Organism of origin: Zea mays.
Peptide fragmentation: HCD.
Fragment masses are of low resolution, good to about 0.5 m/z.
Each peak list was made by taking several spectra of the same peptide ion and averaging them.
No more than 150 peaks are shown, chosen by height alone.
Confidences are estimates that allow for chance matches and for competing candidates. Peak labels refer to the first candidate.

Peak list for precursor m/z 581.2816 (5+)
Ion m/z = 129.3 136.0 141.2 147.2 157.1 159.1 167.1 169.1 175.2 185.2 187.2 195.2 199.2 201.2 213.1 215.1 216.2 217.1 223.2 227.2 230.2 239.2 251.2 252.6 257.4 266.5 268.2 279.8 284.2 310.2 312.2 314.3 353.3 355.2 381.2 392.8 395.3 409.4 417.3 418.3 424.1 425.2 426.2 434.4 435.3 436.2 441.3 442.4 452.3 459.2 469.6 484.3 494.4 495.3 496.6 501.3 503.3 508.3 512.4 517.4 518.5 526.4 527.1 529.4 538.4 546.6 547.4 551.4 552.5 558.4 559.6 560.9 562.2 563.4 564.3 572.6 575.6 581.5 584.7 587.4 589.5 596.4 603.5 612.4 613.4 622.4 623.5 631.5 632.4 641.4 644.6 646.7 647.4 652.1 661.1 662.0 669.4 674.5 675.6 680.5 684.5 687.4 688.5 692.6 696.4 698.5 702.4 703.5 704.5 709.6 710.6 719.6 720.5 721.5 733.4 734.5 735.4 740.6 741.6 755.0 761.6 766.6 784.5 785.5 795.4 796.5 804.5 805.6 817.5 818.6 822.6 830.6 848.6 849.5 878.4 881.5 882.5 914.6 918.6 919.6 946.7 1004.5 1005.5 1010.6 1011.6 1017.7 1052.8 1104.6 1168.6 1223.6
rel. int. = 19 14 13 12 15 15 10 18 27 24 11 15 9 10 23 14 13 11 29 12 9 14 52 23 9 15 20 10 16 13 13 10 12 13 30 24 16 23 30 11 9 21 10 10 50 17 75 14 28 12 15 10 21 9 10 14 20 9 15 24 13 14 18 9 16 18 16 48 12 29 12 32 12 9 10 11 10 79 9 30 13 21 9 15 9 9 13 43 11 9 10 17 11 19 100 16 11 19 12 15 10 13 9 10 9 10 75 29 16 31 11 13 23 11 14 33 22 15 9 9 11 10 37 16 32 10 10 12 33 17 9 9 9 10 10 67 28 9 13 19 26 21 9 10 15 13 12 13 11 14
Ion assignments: {"175.2": "y1 +R", "312.2": "y2 +H", "459.2": "y3 +M(+15.99)", "558.4": "y4 +V", "687.4": "y5 +E", "784.5": "y6 +P", "881.5": "y7 +P", "1010.6": "y8 +E", "1168.6": "y10 +SA", "761.6": "y13 2+ +DTH", "946.7": "y17 2+", "734.5": "y20 3+ +PPD", "251.2": "b2 +HL", "435.3": "b4 +PS", "631.5": "b6 +PV", "702.4": "b7 +A", "417.3": "b4-H2O", "441.3": "y7 2+ or y3-H2O", "1011.6": "b10 or b20 2+", "418.3": "b4-H2O iso1", "436.2": "b4 iso1", "559.6": "y4 iso1", "632.4": "b6 iso1", "703.5": "b7 iso1", "785.5": "y6 iso1", "882.5": "y7 iso1"}
Assignment: HLPSPVAPPDAAEVDTHSAEPPEVM(+15.99)HR [99%]
Formula: C125H192N36O42S; Matched intensity: 27%; Order not fixed by the main ion series: H1-L2, P3-S4, P5-V6, P8-D10, A11-V14, D15-H17, S18-A19